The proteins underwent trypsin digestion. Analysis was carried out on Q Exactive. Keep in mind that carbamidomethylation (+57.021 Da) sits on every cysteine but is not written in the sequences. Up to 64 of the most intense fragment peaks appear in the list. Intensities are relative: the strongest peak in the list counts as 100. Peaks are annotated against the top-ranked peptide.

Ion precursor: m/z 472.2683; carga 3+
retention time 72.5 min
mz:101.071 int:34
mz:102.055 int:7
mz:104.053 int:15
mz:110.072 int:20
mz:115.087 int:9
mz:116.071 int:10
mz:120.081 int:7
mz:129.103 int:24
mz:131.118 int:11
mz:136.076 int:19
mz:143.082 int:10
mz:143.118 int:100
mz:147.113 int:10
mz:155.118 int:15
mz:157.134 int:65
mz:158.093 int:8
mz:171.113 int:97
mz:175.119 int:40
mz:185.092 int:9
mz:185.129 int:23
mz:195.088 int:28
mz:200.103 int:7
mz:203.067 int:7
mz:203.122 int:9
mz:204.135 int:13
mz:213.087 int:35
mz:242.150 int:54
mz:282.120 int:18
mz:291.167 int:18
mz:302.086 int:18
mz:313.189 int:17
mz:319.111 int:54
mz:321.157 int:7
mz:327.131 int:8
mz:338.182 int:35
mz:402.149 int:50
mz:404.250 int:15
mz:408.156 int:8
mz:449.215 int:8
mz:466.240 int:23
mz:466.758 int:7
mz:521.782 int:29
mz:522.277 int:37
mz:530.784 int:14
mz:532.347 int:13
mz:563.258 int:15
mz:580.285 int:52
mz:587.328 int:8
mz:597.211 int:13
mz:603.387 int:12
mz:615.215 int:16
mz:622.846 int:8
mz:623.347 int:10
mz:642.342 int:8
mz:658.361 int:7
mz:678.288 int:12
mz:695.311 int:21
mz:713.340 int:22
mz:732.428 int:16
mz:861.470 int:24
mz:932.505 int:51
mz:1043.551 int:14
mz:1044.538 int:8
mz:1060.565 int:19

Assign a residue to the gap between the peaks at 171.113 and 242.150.
They sit 71.037 apart, and that matches alanine (A) (residue mass 71.037).

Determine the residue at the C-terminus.
Lysine [K].

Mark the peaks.
mz,ion
101.07,Imm-Q
102.06,Imm-E
115.09,int AA-CO
129.10,y1-H2O+
143.08,int AA
143.12,a2+
147.11,y1+
157.13,int AI-CO
171.11,b2+
185.13,int AI
200.10,int QA
204.14,y2+
242.15,b3+
291.17,y3+
313.19,int AIQ
404.25,y4+
466.76,y9++
521.78,y10-H2O++
522.28,y10-NH3++
530.78,y10++
532.35,y5+
587.33,y11++
603.39,y6+
622.85,y12++
623.35,y12++ iso1
658.36,y13++
732.43,y7+
861.47,y8+
932.51,y9+
1060.57,y10+

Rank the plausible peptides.
VAAIQAEEAKLSGK
Probability: 0.99

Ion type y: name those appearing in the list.
y1, y2, y3, y4, y5, y6, y7, y8, y9, y10, y11, y12 and y13.

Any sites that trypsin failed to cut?
The count is 1, after K10.

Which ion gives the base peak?
m/z 143.118 is due to a2+, that is, the first 2 residues (VA), charge 1+, minus CO.